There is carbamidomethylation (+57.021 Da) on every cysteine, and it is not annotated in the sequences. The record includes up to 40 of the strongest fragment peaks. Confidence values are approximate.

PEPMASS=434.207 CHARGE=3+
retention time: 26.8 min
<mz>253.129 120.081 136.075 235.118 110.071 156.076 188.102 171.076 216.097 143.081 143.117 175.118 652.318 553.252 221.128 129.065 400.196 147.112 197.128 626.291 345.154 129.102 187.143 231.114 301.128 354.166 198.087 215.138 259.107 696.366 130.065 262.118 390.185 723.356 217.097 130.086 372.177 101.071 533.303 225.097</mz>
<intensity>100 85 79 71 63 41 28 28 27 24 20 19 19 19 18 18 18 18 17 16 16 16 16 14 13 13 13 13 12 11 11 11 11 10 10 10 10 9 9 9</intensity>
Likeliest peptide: NTFNTAVYHPH (very strong, 99%)
Molecular formula: C59H81N17O17; Monoisotopic mass: 1299.5996 Da; Bond coverage: 7 of 10; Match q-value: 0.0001; Precursor neutral mass: 1299.599 Da; Specificity: one end was not made by the enzyme; Stretches of unproven order: N1-T2, F3-T5
Fragment matches:
immonium H	110.071
immonium F	120.081
immonium Y	136.075
y_1	156.076
a_2	188.102
b_2-H2O	198.087
b_2	216.097
y_2-H2O	235.118
y_2	253.129
int. FN	262.118
int. YH	301.128
b_3-H2O	345.154
y_3-H2O	372.177
y_3	390.185
int. VYH	400.196
y_4	553.252
y_5	652.318
y_6	723.356

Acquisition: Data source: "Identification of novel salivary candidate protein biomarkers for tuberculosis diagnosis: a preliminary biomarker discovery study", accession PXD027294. The sample analysed here came from Homo sapiens. Sample conditions: material: saliva. Proteins were digested with trypsin. Setup: Q Exactive, HCD.